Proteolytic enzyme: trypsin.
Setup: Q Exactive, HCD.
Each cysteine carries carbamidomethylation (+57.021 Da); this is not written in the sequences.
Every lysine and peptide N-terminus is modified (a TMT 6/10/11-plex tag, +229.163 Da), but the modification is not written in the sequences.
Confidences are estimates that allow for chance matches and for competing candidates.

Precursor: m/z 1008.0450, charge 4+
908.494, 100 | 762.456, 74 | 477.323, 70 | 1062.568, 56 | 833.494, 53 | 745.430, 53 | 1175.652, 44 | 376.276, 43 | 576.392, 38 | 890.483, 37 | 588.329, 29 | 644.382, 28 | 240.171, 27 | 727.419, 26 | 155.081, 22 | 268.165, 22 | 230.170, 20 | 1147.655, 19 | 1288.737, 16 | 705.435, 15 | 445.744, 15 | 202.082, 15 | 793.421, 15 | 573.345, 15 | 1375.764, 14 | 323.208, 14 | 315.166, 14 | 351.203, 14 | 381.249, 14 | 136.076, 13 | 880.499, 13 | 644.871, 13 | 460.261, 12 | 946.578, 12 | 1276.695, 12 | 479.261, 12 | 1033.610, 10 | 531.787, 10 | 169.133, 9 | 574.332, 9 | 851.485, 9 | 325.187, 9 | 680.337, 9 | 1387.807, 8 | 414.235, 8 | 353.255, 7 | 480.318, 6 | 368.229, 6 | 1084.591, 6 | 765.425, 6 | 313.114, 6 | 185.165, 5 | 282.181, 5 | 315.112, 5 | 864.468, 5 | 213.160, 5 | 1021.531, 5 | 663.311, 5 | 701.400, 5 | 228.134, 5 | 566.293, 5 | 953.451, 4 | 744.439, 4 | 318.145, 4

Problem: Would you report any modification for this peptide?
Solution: Nope.

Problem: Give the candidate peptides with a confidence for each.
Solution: TELATYPGIIVSNICPGPVQSNIVENSLAGEVTK - firm, 99%

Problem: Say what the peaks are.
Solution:
136.076: imm Y
155.081: internal PG
185.165: internal IV-CO
202.082: internal SN
213.160: internal IV
228.134: internal NI
230.170: whole tag
268.165: internal PGI
315.112: internal CPG
315.166: internal SNI
318.145: internal YPG
325.187: internal PVQ
351.203: internal PGPV
376.276: y1
381.249: internal PGII
414.235: internal IVSN
460.261: b2
477.323: y2
479.261: internal PGPVQ
480.318: internal PGIIV
566.293: internal PGPVQS
573.345: b3
574.332: y9²⁺
576.392: y3
644.382: b4
705.435: y4
727.419: b5-H2O
744.439: y5-H2O
745.430: b5
762.456: y5
833.494: y6
880.499: a6
890.483: b6-H2O
908.494: b6
946.578: y7
1033.610: y8
1062.568: b8
1084.591: y19²⁺
1147.655: y9
1175.652: b9
1276.695: y10
1288.737: b10
1375.764: y11
1387.807: b11

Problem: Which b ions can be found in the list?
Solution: b2, b3, b4, b5, b6, b8, b9, b10 and b11.

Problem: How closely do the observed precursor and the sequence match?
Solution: Against the calculated m/z of 1008.0459, the error is -0.9 ppm.

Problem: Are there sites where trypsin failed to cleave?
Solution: No missed cleavages.

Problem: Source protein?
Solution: Dehydrogenase/reductase SDR family member 7 (DHRS7, Q9Y394), residues 219 to 252.